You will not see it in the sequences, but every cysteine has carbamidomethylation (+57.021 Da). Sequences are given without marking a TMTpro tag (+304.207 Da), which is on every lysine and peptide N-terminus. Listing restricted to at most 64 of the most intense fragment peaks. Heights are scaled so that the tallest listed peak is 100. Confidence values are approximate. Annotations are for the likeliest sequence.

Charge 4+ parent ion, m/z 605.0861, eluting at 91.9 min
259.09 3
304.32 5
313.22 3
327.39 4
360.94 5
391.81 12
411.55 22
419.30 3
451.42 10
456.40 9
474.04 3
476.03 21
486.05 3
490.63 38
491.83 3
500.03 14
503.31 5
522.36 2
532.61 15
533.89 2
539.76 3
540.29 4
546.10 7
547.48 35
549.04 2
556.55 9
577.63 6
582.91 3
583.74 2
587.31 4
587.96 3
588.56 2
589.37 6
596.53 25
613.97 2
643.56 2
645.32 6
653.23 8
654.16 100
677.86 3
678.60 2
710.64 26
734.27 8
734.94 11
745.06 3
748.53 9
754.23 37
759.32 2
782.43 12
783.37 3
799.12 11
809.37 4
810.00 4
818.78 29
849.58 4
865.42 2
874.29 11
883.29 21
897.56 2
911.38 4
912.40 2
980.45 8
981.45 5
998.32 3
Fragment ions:
654.16	y8^2+
754.23	y10^2+
547.48	b7-H2O^2+
818.78	y11^2+
710.64	y9^2+
596.53	y7^2+
411.55	y4^2+
883.29	y12^2+
476.03	y5^2+
532.61	y6^2+
500.03	b6^2+
782.43	b4
799.12	b11^2+
556.55	b7^2+
456.40	b5^2+
653.23	b3
980.45	b6-H2O
734.27	b10^2+
849.58	b12^2+
911.38	b5
783.37	b4 13C
419.30	b1
677.86	b9^2+
613.97	b8^2+
912.40	b5 13C
Peptide call: NAYEESLDQLETLKR
Confidence: confident
Not ruled out: none
PTMs: only the fixed ones; Theoretical neutral mass: 2416.3095 Da; Intensity explained: 68%

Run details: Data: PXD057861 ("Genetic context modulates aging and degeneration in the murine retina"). Species of origin: Mus musculus. Recorded for this sample: material: retina; mixed conditions: nine mouse strains at 4, 12 and 18 months, both sexes, plus pooled carrier channel. Digestion was done with trypsin. Fragmentation by CID; spectra measured on Orbitrap Eclipse. MS2 resolution: low (0.5 m/z tolerance).